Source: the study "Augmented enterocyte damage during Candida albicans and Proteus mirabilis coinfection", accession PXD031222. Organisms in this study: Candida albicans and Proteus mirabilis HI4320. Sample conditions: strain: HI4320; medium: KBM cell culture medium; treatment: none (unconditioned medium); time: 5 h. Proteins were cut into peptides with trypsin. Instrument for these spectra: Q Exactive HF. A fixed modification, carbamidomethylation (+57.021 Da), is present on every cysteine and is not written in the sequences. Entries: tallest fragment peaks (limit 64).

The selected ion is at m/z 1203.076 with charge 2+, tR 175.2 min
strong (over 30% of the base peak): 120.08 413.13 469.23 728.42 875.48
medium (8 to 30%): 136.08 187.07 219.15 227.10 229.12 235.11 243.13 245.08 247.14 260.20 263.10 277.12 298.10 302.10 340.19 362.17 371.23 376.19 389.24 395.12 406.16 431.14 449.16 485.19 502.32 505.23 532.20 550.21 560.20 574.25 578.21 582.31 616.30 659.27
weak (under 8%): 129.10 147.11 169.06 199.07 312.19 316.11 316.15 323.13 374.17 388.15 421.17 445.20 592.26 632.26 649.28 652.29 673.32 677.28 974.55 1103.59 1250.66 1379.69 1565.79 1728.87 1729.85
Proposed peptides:
1. EGEDFVYSVEFEVFPEIELK, 0.99
Mods: none; Chemical formula: C113H161N21O37; Theoretical neutral mass: 2404.1362 Da; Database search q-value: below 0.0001; Order taken from the database: E1-G2, S8-V9, P15-E16
Peak labels: 120.08 Imm-F; 129.10 y1-H2O; 136.08 Imm-Y; 147.11 y1; 169.06 b2-H2O; 187.07 b2; 219.15 internal FV-CO; 227.10 internal PE; 229.12 internal VE; 235.11 internal DF-CO; 243.13 internal EI; 245.08 internal ED; 247.14 internal FV; 260.20 y2; 263.10 internal DF; 277.12 internal EF; 298.10 b3-H2O; 302.10 internal GED; 316.11 b3; 316.15 internal SVE; 340.19 internal PEI; 362.17 internal DFV; 371.23 y3-H2O; 374.17 internal FPE; 376.19 internal VEF; 388.15 internal EFE-H2O; 389.24 y3; 406.16 internal EFE; 413.13 b4-H2O; 431.14 b4; 449.16 internal GEDF; 469.23 internal PEIE; 502.32 y4; 505.23 internal VEFE; 550.21 a5; 560.20 b5-H2O; 578.21 b5; 582.31 internal PEIEL; 649.28 a6; 659.27 b6-H2O; 677.28 b6; 728.42 y6; 875.48 y7; 974.55 y8; 1103.59 y9; 1250.66 y10; 1379.69 y11; 1565.79 y13; 1728.87 y14